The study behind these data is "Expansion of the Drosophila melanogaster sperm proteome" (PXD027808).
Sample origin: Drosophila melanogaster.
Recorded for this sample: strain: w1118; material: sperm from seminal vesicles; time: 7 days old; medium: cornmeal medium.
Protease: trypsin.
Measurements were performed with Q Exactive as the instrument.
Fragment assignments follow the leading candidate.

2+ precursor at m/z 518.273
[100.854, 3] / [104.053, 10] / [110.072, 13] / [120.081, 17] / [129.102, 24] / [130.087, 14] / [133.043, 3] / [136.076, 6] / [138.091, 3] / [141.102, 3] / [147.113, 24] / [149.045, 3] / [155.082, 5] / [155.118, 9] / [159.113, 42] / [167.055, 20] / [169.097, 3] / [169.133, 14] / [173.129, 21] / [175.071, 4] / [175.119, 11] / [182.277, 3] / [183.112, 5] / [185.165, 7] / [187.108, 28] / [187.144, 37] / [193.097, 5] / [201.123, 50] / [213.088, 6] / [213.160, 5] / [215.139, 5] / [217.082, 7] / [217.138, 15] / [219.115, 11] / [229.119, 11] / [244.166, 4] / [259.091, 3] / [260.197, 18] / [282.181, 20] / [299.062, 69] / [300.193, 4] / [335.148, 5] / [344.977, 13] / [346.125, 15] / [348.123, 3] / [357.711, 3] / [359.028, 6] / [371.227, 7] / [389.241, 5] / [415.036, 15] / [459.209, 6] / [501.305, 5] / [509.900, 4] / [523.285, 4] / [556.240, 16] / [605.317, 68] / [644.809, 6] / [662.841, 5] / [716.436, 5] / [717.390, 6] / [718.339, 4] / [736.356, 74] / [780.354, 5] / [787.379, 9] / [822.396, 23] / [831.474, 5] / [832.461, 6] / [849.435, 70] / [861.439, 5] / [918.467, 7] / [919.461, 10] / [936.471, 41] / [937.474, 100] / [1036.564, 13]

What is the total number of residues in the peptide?
Number of residues: 9.

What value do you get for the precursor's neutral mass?
Evaluating 2 × (m/z − 1.00728) gives 1034.531 Da.

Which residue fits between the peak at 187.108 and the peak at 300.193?
The residue mass of leucine or isoleucine (L/I) is 113.084, which matches the gap of 113.085.

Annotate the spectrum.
{"y1": 147.113, "y2": 260.197, "y3": 389.241, "y5": 605.317, "y6": 736.356, "y7": 849.435, "y8": 936.471, "b2": 187.108, "b3": 300.193, "y1-H2O": 129.102, "y1-NH3": 130.087, "y3-H2O": 371.227, "y6-H2O": 718.339, "y8-H2O": 918.467, "b2-H2O": 169.097, "b3-H2O": 282.181, "a2": 159.113, "int SEE": 346.125, "int MSE": 348.123, "int SEEL": 459.209, "immonium M": 104.053}

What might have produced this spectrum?
VSLMSEELK
Est. probability: 99%